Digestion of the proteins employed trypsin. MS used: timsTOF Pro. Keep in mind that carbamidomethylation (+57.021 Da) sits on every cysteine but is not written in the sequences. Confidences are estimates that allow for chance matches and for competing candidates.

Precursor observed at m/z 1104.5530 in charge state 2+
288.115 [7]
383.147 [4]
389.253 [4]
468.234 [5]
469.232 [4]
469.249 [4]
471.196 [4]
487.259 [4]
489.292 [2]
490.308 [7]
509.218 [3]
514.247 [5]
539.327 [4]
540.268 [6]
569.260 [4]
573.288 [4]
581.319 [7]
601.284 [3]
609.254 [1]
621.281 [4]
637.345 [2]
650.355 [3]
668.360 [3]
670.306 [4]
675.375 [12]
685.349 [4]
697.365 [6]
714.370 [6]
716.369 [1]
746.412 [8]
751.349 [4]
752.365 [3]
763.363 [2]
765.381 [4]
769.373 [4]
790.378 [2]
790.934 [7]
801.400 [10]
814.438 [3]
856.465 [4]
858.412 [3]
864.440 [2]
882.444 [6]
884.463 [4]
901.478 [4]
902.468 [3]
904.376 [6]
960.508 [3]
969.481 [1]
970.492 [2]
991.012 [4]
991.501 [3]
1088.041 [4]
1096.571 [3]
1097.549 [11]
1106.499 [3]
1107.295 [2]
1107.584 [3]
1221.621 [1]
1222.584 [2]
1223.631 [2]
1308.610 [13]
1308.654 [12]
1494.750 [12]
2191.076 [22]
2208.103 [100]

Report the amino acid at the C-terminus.
K, that is, lysine.

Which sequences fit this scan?
1. LDDGLSLSVSNFDVAGETLQK (confidence 0.99)

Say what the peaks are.
514.25 b5, 601.28 b6, 675.38 y6, 714.37 b7, 746.41 y7, 801.40 b8, 882.44 b9-H2O, 960.51 y9, 969.48 b10-H2O, 1107.58 y10, 1221.62 y11, 1308.65 y12, 1494.75 y14

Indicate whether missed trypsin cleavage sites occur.
None.

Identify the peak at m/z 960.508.
Ion y9 is the peak at m/z 960.508: the last 9 residues (DVAGETLQK), charge 1+.

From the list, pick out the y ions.
y6, y7, y9, y10, y11, y12 and y14.

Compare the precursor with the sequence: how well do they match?
The calculated value is m/z 1104.5552, and the resulting error is -2.0 ppm.